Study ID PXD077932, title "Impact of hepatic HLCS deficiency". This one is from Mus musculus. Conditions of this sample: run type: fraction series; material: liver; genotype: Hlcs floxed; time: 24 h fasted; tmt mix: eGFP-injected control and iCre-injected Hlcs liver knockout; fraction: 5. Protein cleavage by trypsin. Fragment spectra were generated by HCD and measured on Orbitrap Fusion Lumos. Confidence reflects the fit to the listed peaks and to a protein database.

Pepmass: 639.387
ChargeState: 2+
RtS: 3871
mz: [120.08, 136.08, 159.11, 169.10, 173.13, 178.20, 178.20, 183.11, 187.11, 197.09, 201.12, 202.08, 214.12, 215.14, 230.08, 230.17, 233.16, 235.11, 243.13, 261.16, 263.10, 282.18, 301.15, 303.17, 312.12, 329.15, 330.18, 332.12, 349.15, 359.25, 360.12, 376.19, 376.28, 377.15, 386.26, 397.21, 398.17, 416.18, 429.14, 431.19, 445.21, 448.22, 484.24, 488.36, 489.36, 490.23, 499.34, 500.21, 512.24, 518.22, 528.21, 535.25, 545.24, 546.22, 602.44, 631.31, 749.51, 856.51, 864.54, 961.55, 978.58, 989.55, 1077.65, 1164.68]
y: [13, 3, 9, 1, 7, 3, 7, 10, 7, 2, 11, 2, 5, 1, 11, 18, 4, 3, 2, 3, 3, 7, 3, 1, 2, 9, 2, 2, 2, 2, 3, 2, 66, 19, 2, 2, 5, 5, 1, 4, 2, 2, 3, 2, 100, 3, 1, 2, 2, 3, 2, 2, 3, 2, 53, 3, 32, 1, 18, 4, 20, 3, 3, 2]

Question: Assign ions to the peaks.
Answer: immonium F (120.08) | int SV-CO (159.11) | int SV-H2O (169.10) | a2 (173.13) | b2-H2O (183.11) | int SV (187.11) | b2 (201.12) | int ND-CO (202.08) | int VN (214.12) | int ND (230.08) | whole tag (230.17) | int FI-CO (233.16) | int DF-CO (235.11) | int FI (261.16) | int DF (263.10) | b3-H2O (282.18) | int SVN (301.15) | int VND (329.15) | y1-NH3 (359.25) | int DFI (376.19) | y1 (376.28) | int NDF (377.15) | b4-NH3 (397.21) | int SVND (416.18) | y2 (489.36) | int NDFI (490.23) | b5-NH3 (512.24) | y3 (602.44) | y4 (749.51) | y5 (864.54) | y6-NH3 (961.55) | y6 (978.58) | y7 (1077.65) | y8 (1164.68)

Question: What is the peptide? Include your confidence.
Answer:
1) ISVNDFIIK[+229.1629] [0.99]

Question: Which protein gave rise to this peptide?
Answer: Dihydrolipoyllysine-residue acetyltransferase component of pyruvate dehydrogenase complex, mitochondrial (Dlat, Q8BMF4), residues 469 to 477.

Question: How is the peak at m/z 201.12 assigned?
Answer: You are looking at b2 at m/z 201.12, which corresponds to the first 2 residues (IS), charge 1+.

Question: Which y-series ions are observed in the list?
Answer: y1, y2, y3, y4, y5, y6, y7 and y8.

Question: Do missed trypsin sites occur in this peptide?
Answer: There are none.